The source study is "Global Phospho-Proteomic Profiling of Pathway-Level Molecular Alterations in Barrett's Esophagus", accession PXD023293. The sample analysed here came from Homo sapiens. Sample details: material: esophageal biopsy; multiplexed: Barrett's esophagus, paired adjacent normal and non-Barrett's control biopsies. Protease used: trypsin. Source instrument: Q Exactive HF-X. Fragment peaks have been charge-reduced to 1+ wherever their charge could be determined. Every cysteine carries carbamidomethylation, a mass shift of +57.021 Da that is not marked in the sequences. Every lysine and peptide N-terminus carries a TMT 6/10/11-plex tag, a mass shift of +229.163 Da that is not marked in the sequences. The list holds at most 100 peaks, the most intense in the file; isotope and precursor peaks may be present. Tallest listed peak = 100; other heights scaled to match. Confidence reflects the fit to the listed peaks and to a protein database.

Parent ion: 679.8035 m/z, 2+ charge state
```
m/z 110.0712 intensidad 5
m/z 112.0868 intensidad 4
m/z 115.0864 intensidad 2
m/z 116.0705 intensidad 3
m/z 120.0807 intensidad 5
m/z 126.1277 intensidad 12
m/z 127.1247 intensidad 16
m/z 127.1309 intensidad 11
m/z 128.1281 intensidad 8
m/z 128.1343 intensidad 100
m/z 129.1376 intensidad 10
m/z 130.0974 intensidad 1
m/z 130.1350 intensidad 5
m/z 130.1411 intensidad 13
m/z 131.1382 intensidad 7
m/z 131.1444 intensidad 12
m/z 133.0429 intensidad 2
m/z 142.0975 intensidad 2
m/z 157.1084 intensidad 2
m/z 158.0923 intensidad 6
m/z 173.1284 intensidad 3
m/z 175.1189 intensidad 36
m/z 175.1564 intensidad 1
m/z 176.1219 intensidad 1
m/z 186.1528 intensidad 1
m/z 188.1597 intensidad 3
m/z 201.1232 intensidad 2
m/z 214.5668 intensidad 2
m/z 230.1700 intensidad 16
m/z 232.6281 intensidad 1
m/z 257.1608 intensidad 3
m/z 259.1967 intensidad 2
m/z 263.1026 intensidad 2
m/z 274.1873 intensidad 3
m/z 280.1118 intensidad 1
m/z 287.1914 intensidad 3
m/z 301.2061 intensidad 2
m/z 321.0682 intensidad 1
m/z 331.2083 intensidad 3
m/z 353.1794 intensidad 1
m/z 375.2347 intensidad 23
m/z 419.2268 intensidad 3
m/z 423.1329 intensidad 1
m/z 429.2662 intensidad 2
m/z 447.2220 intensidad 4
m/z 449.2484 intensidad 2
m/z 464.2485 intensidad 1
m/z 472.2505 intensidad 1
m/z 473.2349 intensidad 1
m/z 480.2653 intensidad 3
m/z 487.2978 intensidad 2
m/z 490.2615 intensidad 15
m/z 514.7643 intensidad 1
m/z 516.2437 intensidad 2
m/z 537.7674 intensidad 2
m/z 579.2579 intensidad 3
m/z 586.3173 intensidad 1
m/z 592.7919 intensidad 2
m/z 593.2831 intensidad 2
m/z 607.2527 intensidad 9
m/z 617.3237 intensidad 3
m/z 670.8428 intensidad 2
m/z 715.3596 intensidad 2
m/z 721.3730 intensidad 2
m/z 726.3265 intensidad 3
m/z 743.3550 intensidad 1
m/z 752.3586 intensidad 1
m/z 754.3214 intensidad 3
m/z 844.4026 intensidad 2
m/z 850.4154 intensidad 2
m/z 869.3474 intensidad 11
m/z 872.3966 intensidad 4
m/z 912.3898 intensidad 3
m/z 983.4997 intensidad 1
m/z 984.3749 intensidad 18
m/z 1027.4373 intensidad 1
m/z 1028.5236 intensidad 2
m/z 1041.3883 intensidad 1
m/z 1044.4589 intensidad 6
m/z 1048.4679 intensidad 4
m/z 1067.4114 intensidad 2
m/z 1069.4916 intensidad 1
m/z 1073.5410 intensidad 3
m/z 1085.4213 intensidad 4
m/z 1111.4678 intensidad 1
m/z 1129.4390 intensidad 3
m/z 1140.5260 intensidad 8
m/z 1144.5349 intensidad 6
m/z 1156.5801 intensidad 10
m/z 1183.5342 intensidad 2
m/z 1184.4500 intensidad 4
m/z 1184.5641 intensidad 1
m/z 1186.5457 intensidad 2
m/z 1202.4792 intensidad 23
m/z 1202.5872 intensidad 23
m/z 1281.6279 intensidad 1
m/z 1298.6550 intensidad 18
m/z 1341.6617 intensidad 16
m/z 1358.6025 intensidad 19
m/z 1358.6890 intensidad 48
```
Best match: GCCFDDTVR, high
Mods: only the fixed ones | Calculated monoisotopic mass: 1357.5958 Da | Intensity explained: 60% | From protein: Trefoil factor 1 (TFF1, P04155) | Location: 55-63 | Observed mass: 1357.592 Da | Stretches of unproven order: none
Fragment assignments: 128.13 [reporter]; 175.12 [y1]; 375.23 [y3]; 1358.60 [p]; 984.37 [b6]; 127.12 [reporter]; 230.17 [tag ion]; 490.26 [y4]; 130.14 [reporter]; 126.13 [reporter]; 131.14 [reporter]; 869.35 [b5]; 127.13 [reporter]; 129.14 [reporter]; 607.25 [b3]; 128.13 [reporter]; 131.14 [reporter]; 158.09 [y1-17]; 120.08 [imm F]; 130.14 [reporter]; 447.22 [b2]; 112.09 [imm R-17]; 1085.42 [b7]; 257.16 [y2-17]; 287.19 [b1]; 912.39 [y7]; 726.33 [a4]; 274.19 [y2]; 419.23 [a2]; 579.26 [a3]; 754.32 [b4]; 1067.41 [b7-18]; 157.11 [y1-18]; 133.04 [imm C(cam)]; 259.20 [a1]; 752.36 [y6]; 473.23 [y4-17]; 423.13 [internal-CFD]; 472.25 [y4-18]; 176.12 [y1 13C]